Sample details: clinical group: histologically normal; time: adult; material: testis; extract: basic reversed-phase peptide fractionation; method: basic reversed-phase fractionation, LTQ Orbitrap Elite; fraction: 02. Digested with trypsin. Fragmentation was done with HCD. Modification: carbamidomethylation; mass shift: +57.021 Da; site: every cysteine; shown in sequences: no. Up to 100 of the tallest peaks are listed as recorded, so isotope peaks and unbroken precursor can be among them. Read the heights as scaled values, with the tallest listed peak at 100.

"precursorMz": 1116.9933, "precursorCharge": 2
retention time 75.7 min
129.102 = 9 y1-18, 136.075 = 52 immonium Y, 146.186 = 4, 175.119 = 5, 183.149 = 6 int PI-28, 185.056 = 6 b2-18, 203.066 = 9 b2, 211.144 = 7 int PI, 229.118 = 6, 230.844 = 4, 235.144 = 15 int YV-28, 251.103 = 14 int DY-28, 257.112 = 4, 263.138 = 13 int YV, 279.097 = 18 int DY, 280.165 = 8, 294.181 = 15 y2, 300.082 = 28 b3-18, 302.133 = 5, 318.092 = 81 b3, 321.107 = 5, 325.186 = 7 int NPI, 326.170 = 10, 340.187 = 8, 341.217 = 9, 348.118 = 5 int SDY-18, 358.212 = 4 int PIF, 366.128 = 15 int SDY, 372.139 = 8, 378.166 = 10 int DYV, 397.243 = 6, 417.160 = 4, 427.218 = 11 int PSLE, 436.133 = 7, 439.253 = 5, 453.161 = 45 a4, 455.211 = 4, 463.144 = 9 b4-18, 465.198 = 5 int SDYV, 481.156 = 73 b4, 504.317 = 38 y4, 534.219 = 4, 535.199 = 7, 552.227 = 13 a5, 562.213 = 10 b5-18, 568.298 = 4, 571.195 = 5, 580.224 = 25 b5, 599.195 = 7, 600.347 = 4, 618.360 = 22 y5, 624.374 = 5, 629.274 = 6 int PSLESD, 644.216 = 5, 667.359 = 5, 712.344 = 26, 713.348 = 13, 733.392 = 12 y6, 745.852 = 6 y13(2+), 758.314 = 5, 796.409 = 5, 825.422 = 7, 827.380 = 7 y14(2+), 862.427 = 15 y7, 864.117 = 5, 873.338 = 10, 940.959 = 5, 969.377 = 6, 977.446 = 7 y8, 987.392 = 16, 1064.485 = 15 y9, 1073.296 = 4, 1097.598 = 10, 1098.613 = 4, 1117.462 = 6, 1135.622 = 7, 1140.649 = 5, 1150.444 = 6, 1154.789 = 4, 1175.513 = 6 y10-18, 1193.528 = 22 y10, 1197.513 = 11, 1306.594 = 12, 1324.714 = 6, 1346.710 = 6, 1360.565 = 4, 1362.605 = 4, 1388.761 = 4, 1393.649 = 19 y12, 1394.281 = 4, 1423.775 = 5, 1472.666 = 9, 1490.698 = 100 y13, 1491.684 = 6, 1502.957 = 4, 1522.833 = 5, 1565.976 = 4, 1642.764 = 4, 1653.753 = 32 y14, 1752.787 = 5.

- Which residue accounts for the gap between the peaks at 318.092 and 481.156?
  The spacing comes out at 163.064. That corresponds to tyrosine (Y), residue mass 163.063.

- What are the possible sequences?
  DSDYVYPSLESDEDNPIFK, confident

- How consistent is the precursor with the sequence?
  From the calculated m/z, 1116.9946, an error of -1.2 ppm follows.

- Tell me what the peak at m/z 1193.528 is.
  The ion y10 gives the peak at m/z 1193.528; it corresponds to the last 10 residues (ESDEDNPIFK), charge 1+.

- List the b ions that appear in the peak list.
  b2, b3, b4 and b5.

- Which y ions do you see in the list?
  y2, y4, y5, y6, y7, y8, y9, y10, y12, y13 and y14.